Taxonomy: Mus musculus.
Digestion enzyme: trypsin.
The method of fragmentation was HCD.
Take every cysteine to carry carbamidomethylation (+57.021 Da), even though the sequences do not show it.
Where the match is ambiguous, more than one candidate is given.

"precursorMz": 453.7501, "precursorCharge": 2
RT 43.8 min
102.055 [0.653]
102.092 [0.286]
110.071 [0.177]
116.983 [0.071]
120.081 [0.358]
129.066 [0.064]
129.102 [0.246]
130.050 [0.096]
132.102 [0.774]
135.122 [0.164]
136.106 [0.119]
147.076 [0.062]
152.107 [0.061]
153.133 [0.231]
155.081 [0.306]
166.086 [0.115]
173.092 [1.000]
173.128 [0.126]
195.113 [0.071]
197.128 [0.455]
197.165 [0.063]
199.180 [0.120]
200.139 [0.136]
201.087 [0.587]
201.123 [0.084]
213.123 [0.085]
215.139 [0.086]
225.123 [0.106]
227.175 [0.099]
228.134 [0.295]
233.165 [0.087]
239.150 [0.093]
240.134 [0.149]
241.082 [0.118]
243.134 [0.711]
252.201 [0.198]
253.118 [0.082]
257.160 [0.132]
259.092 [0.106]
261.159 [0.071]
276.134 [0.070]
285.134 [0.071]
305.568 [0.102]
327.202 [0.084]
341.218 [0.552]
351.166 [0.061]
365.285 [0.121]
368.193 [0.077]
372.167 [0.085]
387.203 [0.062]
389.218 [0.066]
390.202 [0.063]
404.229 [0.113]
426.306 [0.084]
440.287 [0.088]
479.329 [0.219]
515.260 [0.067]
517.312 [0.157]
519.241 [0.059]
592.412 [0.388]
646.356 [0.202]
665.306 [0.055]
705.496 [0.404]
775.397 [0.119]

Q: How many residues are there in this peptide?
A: Peptide length = 7 residues.

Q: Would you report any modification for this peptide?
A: No modifications to list.

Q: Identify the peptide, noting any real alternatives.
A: KQFLEEL
ID confidence: 0.95

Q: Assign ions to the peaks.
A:
ion	m/z
y1	132.102
y2-H2O	243.134
immonium E	102.055
immonium F	120.081
b5	646.356
b4	517.312
b2-NH3	240.134
b2	257.160
b6	775.397
b3	404.229
b2-H2O	239.150
int. QFL	389.218
int. FLE	390.202
b3-NH3	387.203
int. FLEE	519.241

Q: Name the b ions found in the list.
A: b2, b3, b4, b5 and b6.

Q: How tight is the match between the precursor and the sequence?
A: Calculated m/z: 453.7502; error: -0.2 ppm.